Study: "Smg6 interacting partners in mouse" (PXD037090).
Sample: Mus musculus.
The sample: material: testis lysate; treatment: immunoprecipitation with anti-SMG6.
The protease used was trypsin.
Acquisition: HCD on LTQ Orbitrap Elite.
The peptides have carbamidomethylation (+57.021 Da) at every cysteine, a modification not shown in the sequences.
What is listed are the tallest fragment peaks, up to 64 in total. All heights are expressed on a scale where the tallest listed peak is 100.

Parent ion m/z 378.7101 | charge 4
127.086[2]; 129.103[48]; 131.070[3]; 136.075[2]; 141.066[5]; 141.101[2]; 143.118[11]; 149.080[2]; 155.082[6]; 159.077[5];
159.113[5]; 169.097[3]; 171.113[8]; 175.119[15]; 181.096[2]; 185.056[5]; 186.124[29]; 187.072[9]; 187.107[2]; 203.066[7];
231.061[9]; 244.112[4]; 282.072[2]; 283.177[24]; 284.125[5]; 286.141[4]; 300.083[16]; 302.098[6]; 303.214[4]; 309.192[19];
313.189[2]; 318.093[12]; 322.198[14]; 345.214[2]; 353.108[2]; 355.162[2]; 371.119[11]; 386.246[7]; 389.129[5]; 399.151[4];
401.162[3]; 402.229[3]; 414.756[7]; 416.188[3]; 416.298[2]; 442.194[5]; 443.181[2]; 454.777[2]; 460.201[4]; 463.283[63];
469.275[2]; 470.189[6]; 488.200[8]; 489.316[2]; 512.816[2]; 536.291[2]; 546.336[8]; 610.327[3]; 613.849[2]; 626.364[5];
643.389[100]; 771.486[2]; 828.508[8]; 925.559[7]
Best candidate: VADDSVPGKPGSVKR
Confidence in the match: 0.99
Error: +0.6 ppm
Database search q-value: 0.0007
Protein match: Telomerase-binding protein EST1A (Smg6, P61406)
Position in protein: 228-242
Taxon: Mus musculus
Measured neutral mass: 1510.811 Da
Peak identities:
127.09 PG-CO internal
143.12 a2
155.08 PG internal
159.08 AD-CO internal
159.11 SV-CO internal
169.10 SV-H2O internal
171.11 b2
175.12 y1
185.06 DS-H2O internal
186.12 GK internal
187.07 AD internal
187.11 SV internal
203.07 DS internal
231.06 DD internal
283.18 PGK internal
286.14 b3
300.08 DDS-H2O internal
302.10 ADD internal
303.21 y2
309.19 y9(3+)
313.19 y6-H2O(2+)
318.09 DDS internal
322.20 y6(2+)
386.25 y7(2+)
389.13 ADDS internal
401.16 b4
414.76 y8(2+)
460.20 a5
463.28 y9(2+)
469.28 PGSVK internal
470.19 b5-H2O
488.20 b5
489.32 y4
512.82 y10(2+)
546.34 y5
613.85 y12(2+)
626.36 y6-NH3
643.39 y6
771.49 y7
828.51 y8
925.56 y9